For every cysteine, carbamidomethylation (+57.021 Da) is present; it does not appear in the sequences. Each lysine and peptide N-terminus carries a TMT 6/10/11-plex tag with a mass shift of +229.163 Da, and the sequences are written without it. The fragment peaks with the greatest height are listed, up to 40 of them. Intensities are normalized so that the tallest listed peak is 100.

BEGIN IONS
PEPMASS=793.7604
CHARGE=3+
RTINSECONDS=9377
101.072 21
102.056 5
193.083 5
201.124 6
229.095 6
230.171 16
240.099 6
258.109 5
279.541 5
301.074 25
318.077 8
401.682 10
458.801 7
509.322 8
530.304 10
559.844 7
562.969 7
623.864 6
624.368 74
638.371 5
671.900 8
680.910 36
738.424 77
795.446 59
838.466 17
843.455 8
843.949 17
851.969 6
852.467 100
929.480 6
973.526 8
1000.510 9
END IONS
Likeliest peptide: SKELTTEIDNNIEQISS
Match confidence: confident
Mods: only the fixed ones
Molecular formula: C95[13C]8H173N23[15N]2O38
Monoisotopic mass: 2378.2582 Da
Precursor mass error: +0.5 ppm
Cleavages seen: 10 of 16
Protein: Keratin, type I cytoskeletal 10 (KRT10, P13645)
Taxon: Homo sapiens
Cleavage: one end was not made by the enzyme
Annotation:
- y2, 193.083
- b4 2+, 458.801
- b5 2+, 509.322
- b6 2+, 559.844
- b7 2+, 624.368
- b8 2+, 680.910
- b9 2+, 738.424
- b10 2+, 795.446
- b11 2+, 852.467
- b13 2+, 973.526
- b8-H2O 2+, 671.900
- b11-H2O 2+, 843.455
- b11-NH3 2+, 843.949
- int(IS), 201.124
- int(NN), 229.095
- int(EQ-H2O), 240.099
- int(EQ), 258.109
- imm Q, 101.072
- imm E, 102.056
- whole tag, 230.171

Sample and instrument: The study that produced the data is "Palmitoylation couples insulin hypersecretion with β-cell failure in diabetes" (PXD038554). The biological source of the sample is Mus musculus. Experimental condition: material: pancreatic islets; extract: acyl-RAC palmitoylated protein enrichment. Digest: trypsin. MS instrument: Q Exactive HF.